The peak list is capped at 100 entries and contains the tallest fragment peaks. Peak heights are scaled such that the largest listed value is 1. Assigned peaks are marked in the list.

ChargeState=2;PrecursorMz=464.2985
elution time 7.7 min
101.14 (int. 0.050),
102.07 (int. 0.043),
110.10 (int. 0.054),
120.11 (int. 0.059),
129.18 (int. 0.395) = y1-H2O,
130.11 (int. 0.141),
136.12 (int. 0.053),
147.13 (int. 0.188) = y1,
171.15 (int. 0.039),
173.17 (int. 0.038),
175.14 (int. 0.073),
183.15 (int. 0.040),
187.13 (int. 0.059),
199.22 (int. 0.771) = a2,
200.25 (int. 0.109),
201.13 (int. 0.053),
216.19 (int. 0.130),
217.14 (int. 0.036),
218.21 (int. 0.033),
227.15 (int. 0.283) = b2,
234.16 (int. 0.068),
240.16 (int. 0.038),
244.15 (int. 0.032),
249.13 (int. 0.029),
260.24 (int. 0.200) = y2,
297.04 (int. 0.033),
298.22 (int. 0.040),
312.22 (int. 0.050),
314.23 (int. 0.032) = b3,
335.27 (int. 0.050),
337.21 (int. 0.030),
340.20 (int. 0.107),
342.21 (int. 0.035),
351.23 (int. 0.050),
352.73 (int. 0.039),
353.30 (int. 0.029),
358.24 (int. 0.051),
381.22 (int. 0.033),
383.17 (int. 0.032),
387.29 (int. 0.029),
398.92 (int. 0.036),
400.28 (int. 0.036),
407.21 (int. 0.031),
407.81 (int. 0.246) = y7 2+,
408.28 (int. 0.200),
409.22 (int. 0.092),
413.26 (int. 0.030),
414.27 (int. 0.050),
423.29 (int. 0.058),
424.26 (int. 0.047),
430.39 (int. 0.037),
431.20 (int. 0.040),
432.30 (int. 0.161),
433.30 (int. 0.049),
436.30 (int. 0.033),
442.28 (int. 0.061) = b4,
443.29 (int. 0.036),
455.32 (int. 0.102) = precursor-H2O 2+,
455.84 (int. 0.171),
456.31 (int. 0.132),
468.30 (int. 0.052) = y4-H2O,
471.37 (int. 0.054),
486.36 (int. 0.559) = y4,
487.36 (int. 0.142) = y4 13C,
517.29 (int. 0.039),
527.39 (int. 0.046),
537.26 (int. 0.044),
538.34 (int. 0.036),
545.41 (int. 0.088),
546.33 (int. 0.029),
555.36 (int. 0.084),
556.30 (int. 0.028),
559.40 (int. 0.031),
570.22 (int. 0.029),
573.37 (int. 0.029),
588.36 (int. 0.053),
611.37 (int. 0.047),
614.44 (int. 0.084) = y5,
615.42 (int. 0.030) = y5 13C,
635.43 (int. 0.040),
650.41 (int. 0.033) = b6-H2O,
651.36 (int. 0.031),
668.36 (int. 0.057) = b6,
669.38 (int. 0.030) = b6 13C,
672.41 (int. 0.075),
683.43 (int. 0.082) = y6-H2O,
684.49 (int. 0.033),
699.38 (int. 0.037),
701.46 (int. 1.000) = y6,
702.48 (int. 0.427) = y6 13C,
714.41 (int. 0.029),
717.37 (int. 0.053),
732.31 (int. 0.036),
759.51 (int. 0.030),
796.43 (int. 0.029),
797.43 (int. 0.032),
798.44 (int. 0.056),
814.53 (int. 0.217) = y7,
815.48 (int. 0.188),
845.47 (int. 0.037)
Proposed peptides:
#1 IISKPELK (99%)
Formula: C43H78N10O12
Calculated mass: 926.5801 Da
Explained intensity: 53%
From protein: Probable cytosol aminopeptidase (pepA, A9A408)
Protein's organism: Nitrosopumilus maritimus
Stretches of unproven order: P5-E6

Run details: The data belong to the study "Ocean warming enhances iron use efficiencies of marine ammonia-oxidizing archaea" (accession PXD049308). Taxon: Nitrosopumilus maritimus SCM1. Conditions of this sample: strain: SCM1; material: whole cells; medium: trace metal clean medium with 1 mM ammonia. Proteins were subjected to digestion with trypsin. Spectra were acquired on Orbitrap Fusion. Expect fragment mass errors of up to 0.5 m/z.